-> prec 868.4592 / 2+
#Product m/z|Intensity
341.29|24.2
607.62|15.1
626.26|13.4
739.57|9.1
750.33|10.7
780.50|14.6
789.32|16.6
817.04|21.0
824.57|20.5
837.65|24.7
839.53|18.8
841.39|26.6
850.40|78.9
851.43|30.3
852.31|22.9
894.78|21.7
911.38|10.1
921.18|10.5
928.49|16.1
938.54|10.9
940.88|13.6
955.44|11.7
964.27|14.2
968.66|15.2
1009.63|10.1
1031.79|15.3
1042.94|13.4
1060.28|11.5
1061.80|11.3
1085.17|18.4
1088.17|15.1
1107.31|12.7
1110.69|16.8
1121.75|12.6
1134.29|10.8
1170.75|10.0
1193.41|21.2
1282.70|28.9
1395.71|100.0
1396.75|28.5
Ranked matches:
#1 [-17.0265]-QSIENATALEELLPPK (confidence 90%)
Modified residues: cyclisation to pyroglutamate on the N-terminus
Calculated monoisotopic mass: 1734.9040 Da
Precursor error: -0.1 ppm
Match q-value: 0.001
Observed mass: 1734.904 Da
Residues whose order the peaks leave open: Q1-A6, E10-L12, P14-K16
Identified fragments: 1395.71 b13; 1282.70 b12; 1396.75 b13 isotope; 341.29 y3; 1110.69 y10; 780.50 b8-H2O; 626.26 b6; 938.54 y8; 911.38 b9; 1009.63 y9

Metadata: The sample material stems from Arabidopsis thaliana. Protease used: trypsin. MS used: LTQ Orbitrap Velos. Low-resolution MS/MS; allow 0.5 m/z on fragment masses.